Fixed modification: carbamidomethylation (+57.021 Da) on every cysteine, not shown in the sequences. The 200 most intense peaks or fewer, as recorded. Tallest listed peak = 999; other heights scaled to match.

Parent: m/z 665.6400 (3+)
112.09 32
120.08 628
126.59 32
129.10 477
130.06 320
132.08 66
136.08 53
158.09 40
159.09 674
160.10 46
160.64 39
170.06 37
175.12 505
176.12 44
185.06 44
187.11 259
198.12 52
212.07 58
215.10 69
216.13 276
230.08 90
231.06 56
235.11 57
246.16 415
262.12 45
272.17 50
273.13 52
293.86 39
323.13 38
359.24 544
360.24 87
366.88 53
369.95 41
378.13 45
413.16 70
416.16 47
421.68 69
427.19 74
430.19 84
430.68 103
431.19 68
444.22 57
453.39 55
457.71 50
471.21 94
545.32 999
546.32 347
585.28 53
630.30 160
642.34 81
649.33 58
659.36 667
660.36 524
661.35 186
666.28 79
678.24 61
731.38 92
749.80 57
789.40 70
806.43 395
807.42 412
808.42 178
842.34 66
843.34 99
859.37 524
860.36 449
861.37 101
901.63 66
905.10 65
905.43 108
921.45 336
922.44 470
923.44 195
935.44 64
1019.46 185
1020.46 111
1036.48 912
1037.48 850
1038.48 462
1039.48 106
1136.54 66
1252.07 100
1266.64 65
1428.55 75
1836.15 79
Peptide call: SKNNWN(+0.98)DVDDFNWLAR (more likely than not); SKNNWNDVDDFNWLAR selected as M+1 (less likely)
Peak annotations for the first candidate: 112.09 R-NH3 immonium, 120.08 F immonium, 158.09 y1-NH3, 159.09 W immonium, 160.10 W immonium M+1, 175.12 y1, 176.12 y1 M+1, 187.11 DV-CO internal, 198.12 b2-H2O, 215.10 DV internal, 216.13 b2, 231.06 N(+0.98)D internal, 246.16 y2, 262.12 FN internal, 359.24 y3, 360.24 y3 M+1, 378.13 DDF internal, 416.16 NWN(+0.98) internal, 421.68 b7-H2O²⁺, 427.19 b4-NH3, 430.68 b7²⁺, 444.22 b4, 471.21 b8-H2O²⁺, 545.32 y4, 546.32 y4 M+1, 630.30 b5, 642.34 y5-NH3, 659.36 y5, 789.40 y6-NH3, 806.43 y6, 842.34 b7-H2O, 860.36 b7, 861.37 b7 M+1, 921.45 y7, 1019.46 y8-NH3, 1020.46 y8-NH3 M+1, 1036.48 y8, 1037.48 y8 M+1, 1038.48 y8 M+2, 1039.48 y8 M+3

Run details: The sample was taken from Homo sapiens. The protease here was trypsin. Fragmentation | HCD.